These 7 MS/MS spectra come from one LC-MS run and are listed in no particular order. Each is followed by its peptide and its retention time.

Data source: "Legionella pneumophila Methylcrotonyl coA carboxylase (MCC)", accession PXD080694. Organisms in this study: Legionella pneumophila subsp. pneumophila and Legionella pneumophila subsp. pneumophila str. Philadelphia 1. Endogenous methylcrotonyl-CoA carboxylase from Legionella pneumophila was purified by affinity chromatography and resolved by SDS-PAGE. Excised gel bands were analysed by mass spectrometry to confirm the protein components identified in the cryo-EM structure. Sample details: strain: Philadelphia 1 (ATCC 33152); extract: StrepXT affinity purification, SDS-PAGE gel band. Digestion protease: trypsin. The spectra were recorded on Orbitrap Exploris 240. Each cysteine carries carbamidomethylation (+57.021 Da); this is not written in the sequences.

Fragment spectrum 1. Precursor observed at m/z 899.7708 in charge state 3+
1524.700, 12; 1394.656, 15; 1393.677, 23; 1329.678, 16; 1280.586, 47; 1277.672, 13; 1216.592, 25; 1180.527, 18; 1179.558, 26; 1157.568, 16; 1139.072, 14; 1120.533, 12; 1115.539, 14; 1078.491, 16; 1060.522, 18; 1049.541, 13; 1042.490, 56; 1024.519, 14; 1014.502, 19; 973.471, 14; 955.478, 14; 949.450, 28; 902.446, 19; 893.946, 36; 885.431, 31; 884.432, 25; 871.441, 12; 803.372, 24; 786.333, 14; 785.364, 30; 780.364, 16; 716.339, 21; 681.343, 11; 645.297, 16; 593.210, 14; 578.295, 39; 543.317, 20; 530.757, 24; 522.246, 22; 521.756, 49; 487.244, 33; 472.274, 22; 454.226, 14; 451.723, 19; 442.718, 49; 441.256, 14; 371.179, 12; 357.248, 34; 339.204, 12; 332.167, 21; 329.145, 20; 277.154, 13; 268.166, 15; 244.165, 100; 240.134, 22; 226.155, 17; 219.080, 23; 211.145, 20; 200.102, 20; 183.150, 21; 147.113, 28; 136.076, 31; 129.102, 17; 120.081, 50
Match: M[Oxidation]ALQNAASVASLMLTTECM[Oxidation]VADLPK (near certain)
Ions assigned:
* 244.165 = y2
* 1042.490 = b11-H2O
* 1280.586 = y11
* 357.248 = y3
* 885.431 = b9-NH3
* 785.364 = b8-H2O
* 147.113 = y1
* 949.450 = y8
* 1179.558 = y10
* 1216.592 = y11-CH4SO
* 884.432 = b9-H2O
* 803.372 = b8
* 219.080 = b2
* 1393.677 = y12
* 472.274 = y4
* 183.150 = int LP-CO
* 716.339 = b7
* 332.167 = b3
* 543.317 = y5
* 211.145 = int LP
* 902.446 = b9
* 1060.522 = b11
* 226.155 = y2-H2O
* 129.102 = y1-H2O
* 645.297 = b6
* 1078.491 = y9
* 1329.678 = y12-CH4SO
* 268.166 = b3-CH4SO
* 1115.539 = y10-CH4SO
* 786.333 = b8-NH3
* 973.471 = b10
* 955.478 = b10-H2O
* 1524.700 = y13
Recorded at 56.8 min

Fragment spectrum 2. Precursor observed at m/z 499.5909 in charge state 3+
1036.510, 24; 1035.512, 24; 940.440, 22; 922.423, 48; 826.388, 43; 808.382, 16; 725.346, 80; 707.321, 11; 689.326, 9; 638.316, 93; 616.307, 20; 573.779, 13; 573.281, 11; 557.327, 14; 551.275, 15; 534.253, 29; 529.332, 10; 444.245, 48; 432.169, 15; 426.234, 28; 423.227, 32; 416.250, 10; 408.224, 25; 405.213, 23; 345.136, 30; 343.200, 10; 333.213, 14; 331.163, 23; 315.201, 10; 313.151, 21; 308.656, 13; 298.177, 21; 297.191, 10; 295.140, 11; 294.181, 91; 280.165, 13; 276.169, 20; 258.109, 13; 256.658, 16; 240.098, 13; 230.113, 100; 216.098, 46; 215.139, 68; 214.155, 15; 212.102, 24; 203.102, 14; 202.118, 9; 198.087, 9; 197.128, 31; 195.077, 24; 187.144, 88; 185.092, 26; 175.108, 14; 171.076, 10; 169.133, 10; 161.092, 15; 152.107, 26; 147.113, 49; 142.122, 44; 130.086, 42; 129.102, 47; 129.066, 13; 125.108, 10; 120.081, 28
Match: LTTQINTSSQEFK (near certain)
Ions assigned:
* 230.113 = int TQ
* 638.316 = y5
* 294.181 = y2
* 187.144 = a2
* 725.346 = y6
* 215.139 = b2
* 147.113 = y1
* 922.423 = y8-H2O
* 444.245 = b4
* 129.102 = y1-H2O
* 216.098 = int NT
* 826.388 = y7
* 130.086 = y1-NH3
* 423.227 = y3
* 197.128 = b2-H2O
* 534.253 = y4-NH3
* 120.081 = imm. F
* 426.234 = b4-H2O
* 185.092 = int TT-H2O
* 1036.510 = y9-NH3
* 212.102 = int TQ-H2O
* 1035.512 = y9-H2O
* 405.213 = y3-H2O
* 331.163 = int TTQ
* 940.440 = y8
* 313.151 = int TTQ-H2O
* 298.177 = b3-H2O
* 276.169 = y2-H2O
* 808.382 = y7-H2O
* 432.169 = int SSQE
* 551.275 = y4
* 203.102 = int TT
* 557.327 = b5
* 175.108 = int TT-CO
* 240.098 = int QE-H2O
* 258.109 = int QE
* 529.332 = a5
* 343.200 = int TQI
* 416.250 = a4
* 198.087 = int NT-H2O
* 202.118 = int TQ-CO
Recorded at 32.2 min

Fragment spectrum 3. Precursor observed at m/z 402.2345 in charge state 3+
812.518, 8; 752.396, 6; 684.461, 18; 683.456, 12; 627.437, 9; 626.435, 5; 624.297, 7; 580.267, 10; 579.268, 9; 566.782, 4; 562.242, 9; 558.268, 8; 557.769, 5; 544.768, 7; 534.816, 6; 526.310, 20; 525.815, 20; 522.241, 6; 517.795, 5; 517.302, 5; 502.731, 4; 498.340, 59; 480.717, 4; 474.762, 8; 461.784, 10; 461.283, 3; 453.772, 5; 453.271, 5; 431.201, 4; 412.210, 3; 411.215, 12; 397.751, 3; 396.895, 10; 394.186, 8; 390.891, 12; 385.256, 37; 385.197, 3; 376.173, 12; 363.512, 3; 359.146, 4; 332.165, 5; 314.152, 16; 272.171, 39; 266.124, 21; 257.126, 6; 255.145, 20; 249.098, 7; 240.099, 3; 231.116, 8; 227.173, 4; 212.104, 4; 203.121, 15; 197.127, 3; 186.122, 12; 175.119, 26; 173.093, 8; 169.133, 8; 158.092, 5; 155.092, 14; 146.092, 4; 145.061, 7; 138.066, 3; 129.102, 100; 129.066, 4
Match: HQQQGKLLPR (near certain)
Ions assigned:
* 498.340 = y4
* 272.171 = y2
* 385.256 = y3
* 175.119 = y1
* 266.124 = b2
* 255.145 = y2-NH3
* 186.122 = int GK
* 376.173 = b3-H2O
* 683.456 = y6
* 579.268 = b5
* 562.242 = b5-NH3
* 394.186 = b3
* 249.098 = b2-NH3
* 257.126 = int QQ
* 522.241 = b4
* 158.092 = y1-NH3
* 626.435 = y5
* 227.173 = int LL
* 397.751 = y7-NH3++
Recorded at 21.7 min

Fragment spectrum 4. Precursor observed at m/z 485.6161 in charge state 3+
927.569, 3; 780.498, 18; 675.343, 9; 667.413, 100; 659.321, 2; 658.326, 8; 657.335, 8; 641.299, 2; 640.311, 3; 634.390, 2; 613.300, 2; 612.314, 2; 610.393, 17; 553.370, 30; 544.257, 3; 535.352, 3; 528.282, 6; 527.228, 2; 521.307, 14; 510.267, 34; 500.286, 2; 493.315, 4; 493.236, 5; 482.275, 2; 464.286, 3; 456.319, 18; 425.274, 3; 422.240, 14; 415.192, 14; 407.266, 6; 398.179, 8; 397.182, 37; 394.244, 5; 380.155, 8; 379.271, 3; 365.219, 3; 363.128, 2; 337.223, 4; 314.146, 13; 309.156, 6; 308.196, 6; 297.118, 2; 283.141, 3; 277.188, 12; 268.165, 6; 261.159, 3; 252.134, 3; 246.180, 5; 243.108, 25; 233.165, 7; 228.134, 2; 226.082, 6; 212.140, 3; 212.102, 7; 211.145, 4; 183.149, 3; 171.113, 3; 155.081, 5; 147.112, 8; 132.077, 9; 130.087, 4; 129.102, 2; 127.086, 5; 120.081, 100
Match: NQATIFLGGPPLVK (near certain)
Ions assigned:
* 120.081 = imm. F
* 667.413 = y7
* 397.182 = b4-H2O
* 510.267 = b5-H2O
* 553.370 = y5
* 243.108 = b2
* 780.498 = y8
* 456.319 = y4
* 610.393 = y6
* 415.192 = b4
* 314.146 = b3
* 277.188 = y5++
* 675.343 = b6
* 147.112 = y1
* 657.335 = b6-H2O
* 658.326 = b6-NH3
* 233.165 = int IF-CO
* 212.102 = int GGP
* 407.266 = int PPLV
* 226.082 = b2-NH3
* 308.196 = int PPL
* 309.156 = int GGPP
* 528.282 = b5
* 246.180 = y2
* 127.086 = int GP-CO
* 155.081 = int GP
* 130.087 = y1-NH3
* 211.145 = int PL
* 261.159 = int IF
* 464.286 = y9++
* 927.569 = y9
* 171.113 = int LG
* 365.219 = int GPPL
* 183.149 = int PL-CO
* 252.134 = int GPP
* 297.118 = b3-NH3
* 228.134 = int LGG
* 500.286 = a5
* 129.102 = y1-H2O
Recorded at 48.7 min

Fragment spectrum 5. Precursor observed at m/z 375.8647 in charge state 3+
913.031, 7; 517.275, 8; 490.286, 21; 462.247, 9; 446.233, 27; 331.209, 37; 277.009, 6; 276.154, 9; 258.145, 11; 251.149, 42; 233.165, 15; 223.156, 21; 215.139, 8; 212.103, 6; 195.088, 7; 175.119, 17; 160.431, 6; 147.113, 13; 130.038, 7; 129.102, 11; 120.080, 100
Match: HLPNFADGVR (near certain)
Ions assigned:
* 120.080 = imm. F
* 251.149 = b2
* 331.209 = y3
* 446.233 = y4
* 223.156 = a2
* 175.119 = y1
* 462.247 = b4
* 517.275 = y5
* 212.103 = int PN
Recorded at 35.0 min

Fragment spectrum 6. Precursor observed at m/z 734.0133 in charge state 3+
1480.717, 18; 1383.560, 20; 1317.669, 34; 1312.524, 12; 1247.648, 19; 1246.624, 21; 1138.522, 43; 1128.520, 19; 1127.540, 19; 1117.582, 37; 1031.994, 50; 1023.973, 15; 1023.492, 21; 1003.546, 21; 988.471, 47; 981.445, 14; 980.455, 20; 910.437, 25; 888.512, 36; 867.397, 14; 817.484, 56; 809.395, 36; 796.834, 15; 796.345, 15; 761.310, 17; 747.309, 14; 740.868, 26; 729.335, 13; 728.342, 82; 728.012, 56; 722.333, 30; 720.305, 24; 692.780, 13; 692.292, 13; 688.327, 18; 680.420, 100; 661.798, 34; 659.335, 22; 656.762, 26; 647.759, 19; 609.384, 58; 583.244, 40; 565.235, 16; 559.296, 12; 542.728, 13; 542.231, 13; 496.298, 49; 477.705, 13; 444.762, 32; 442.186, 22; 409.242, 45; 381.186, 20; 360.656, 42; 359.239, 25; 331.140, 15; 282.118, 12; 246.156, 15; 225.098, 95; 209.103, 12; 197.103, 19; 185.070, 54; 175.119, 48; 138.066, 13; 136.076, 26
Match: HSGVSDHYAENDAHALHLAR (near certain)
Ions assigned:
* 680.420 = y6
* 225.098 = b2
* 728.342 = precursor-NH3+++
* 609.384 = y5
* 728.012 = precursor-H2O+++
* 817.484 = y7
* 1031.994 = y19++
* 496.298 = y4
* 175.119 = y1
* 988.471 = y18++
* 409.242 = y7++
* 360.656 = b7++
* 583.244 = b6
* 1117.582 = y10
* 809.395 = y14++
* 888.512 = y8
* 1317.669 = y12
* 444.762 = y8++
* 740.868 = y13++
* 656.762 = b12++
* 136.076 = imm. Y
* 910.437 = y16++
* 359.239 = y3
* 720.305 = b7
* 659.335 = y12++
* 442.186 = b8++
* 1246.624 = y11
* 1003.546 = y9
* 1023.492 = y19-NH3++
* 1383.560 = b13
* 381.186 = b4
* 197.103 = a2
* 647.759 = b12-H2O++
* 1480.717 = y13
* 688.327 = y19+++
* 565.235 = b6-H2O
* 246.156 = y2
* 692.292 = b13++
* 477.705 = b9++
* 542.728 = b10++ M+1
* 542.231 = b10++
* 559.296 = y10++
* 282.118 = b3
* 209.103 = int AH
* 1312.524 = b12
Recorded at 32.7 min

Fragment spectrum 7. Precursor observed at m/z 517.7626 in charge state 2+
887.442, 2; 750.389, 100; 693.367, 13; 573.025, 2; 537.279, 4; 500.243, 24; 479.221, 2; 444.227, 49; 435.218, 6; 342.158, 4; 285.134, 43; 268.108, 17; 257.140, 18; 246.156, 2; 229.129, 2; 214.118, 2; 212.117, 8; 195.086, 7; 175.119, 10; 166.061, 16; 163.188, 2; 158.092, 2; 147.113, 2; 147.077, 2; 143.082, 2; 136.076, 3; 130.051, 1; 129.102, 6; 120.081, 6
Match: FHGGVQYAR (near certain)
Ions assigned:
* 750.389 = y7
* 444.227 = y8++
* 285.134 = b2
* 257.140 = a2
* 693.367 = y6
* 175.119 = y1
* 195.086 = int HG
* 120.081 = imm. F
* 342.158 = b3
* 537.279 = y4
* 136.076 = imm. Y
* 158.092 = y1-NH3
* 246.156 = y2
* 887.442 = y8
* 214.118 = int GGV
* 229.129 = y2-NH3
Recorded at 21.0 min